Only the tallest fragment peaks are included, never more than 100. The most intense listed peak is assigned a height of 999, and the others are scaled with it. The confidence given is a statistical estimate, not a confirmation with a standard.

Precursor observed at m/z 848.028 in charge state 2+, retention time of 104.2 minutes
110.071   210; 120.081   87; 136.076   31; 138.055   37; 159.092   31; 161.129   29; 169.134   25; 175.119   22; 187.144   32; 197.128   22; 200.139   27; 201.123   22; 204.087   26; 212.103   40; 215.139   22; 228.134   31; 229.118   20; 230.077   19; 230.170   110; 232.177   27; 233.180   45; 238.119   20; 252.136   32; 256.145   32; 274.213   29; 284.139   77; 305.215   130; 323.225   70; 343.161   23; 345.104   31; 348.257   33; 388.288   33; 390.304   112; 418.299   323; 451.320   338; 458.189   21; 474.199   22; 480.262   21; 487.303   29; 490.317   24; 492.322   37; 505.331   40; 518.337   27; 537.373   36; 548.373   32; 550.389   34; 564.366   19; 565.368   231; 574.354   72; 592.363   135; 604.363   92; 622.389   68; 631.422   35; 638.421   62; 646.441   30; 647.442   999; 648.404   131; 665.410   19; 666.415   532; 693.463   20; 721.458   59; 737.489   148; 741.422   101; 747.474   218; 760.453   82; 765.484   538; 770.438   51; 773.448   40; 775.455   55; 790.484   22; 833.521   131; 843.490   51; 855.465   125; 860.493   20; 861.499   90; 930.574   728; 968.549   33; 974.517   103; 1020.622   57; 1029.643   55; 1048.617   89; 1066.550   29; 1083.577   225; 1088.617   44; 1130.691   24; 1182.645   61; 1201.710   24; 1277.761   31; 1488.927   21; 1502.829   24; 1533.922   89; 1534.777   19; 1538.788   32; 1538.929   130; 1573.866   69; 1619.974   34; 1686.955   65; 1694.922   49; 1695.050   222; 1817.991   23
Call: (tmtpro)-LFTVPWPVK(tmtpro) (99%)
Formula: C72[13C]14H133N13[15N]4O17; Calculated mass: 1694.0416 Da; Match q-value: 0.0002; Neutral mass: 1694.041 Da; Residues the ladder does not order: none
What each peak is: immonium F 120.081, immonium W 159.092, internal VP-CO 169.134, internal VP 197.128, internal TV 201.123, internal PW-CO 256.145, internal PW 284.139, whole tag 305.215, a1 390.304, b1 418.299, y1 451.320, internal VPWP 480.262, a2 537.373, y2 550.389, b2 565.368, a3 638.421, y3 647.442, b3-H2O 648.404, b3 666.415, a4 737.489, b4-H2O 747.474, b4 765.484, y4 833.521, y5 930.574, a6 1020.622, y6 1029.643, b6 1048.617, y7 1130.691, y8 1277.761, precursor 1695.050

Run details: The sample was obtained from Rattus norvegicus. Conditions of this sample: material: hippocampus; time: young adult (8 weeks old at start); tmt mix: ethanol gavage and water gavage rats; fraction: 7. Digestion of the proteins employed trypsin. The peptides were measured on Q Exactive HF.